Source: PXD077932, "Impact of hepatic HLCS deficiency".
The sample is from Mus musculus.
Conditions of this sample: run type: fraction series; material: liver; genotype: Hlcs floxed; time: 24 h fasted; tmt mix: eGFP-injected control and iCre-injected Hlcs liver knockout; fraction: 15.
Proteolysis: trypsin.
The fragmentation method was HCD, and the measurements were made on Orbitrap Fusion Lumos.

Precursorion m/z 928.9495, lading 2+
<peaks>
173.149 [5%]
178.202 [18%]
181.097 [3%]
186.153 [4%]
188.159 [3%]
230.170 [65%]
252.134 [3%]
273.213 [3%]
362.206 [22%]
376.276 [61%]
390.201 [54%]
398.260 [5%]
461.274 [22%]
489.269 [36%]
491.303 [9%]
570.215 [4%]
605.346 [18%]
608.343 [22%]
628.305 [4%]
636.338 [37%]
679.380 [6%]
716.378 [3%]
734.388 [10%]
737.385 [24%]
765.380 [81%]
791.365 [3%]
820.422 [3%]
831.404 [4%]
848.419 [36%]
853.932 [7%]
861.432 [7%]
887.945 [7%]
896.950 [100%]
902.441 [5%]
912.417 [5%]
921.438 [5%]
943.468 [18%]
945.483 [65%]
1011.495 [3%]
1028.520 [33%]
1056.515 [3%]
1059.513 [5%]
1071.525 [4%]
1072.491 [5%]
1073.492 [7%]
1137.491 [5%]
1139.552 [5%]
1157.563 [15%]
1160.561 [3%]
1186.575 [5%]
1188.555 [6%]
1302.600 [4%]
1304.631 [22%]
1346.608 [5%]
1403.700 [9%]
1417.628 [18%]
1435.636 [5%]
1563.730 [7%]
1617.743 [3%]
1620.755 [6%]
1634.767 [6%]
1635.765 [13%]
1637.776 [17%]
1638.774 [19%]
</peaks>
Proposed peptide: [TMT6plex]-C[Carbamidomethyl]VFEM[Oxidation]PNENDK[TMT6plex] - secure, 99%
Molecular formula: C73[13C]8H127N17[15N]2O26S2 | Calculated monoisotopic mass: 1855.8850 Da | Cleavages seen: 9 of 10 | Measured neutral mass: 1855.884 Da | Stretches of unproven order: P6-N7
Ion assignments: intact tag at 230.170, a1 at 362.206, y1 at 376.276, b1 at 390.201, a2 at 461.274, b2 at 489.269, y2 at 491.303, int. PNEND at 570.215, y3 at 605.346, a3 at 608.343, b3 at 636.338, y4-18 at 716.378, y4 at 734.388, a4 at 737.385, b4 at 765.380, y5-17 at 831.404, b5-64 at 848.419, p-64^2+ at 896.950, b5 at 912.417, y6 at 945.483, y7-64 at 1028.520, b7-64 at 1059.513, y8-64 at 1157.563, b8-64 at 1188.555, b9-64 at 1302.600, y9-64 at 1304.631, y10-64 at 1403.700, b10-64 at 1417.628